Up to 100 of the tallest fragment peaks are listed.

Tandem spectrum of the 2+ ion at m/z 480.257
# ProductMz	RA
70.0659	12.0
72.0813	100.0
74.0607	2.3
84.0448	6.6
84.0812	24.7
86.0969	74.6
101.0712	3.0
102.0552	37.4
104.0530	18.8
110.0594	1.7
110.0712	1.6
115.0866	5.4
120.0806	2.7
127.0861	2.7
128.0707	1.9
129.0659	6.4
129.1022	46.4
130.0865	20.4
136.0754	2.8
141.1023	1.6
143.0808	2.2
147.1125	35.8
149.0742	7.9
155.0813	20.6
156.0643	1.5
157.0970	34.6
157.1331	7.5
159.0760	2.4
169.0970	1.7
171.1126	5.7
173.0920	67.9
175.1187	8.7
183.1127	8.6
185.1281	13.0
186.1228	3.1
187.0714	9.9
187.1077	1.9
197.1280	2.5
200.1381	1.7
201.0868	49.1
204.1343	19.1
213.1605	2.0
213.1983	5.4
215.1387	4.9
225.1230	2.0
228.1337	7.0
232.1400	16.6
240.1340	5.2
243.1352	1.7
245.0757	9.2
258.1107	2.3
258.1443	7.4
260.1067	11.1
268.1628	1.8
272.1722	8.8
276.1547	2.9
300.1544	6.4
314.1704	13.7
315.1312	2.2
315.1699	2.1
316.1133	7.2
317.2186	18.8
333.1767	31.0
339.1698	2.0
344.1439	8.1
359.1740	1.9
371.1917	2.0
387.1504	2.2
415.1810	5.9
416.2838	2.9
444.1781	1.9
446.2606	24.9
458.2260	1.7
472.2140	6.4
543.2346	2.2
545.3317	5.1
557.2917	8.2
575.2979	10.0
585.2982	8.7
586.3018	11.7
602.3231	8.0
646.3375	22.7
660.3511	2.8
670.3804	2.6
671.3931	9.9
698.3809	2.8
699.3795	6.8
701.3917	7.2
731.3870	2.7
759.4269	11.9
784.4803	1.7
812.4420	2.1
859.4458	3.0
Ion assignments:
- 147.11: y(1)
- 276.15: y(2)
- 333.18: y(3)
- 446.26: y(4)
- 575.30: y(5)
- 646.34: y(6)
- 759.43: y(7)
- 201.09: b(2)
- 314.17: b(3)
- 129.10: y(1)-H2O
- 130.09: y(1)-NH3
- 258.14: y(2)-H2O
- 557.29: y(5)-H2O
- 173.09: a(2)
- 300.15: int ELG
- 371.19: int AELG
- 84.04: immonium E-H2O
- 84.08: immonium K-NH3
- 86.10: immonium L/I
- 102.06: immonium E
Candidate peptides:
1) AELAELGEK: 99%
Modified residues: none | Molecular formula: C41H70N10O16 | Bonds covered: 7 of 8 | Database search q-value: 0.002 | Measured neutral mass: 958.499 Da

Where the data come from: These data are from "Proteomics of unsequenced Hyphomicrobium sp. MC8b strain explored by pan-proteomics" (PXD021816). Sample origin: Hyphomicrobium sp. MC8b. Conditions of this sample: strain: MC8b; material: cells; medium: mineral minimal medium; time: exponential phase; genome: PRJEB40967. Protease used: trypsin. Data were collected on Q Exactive HF.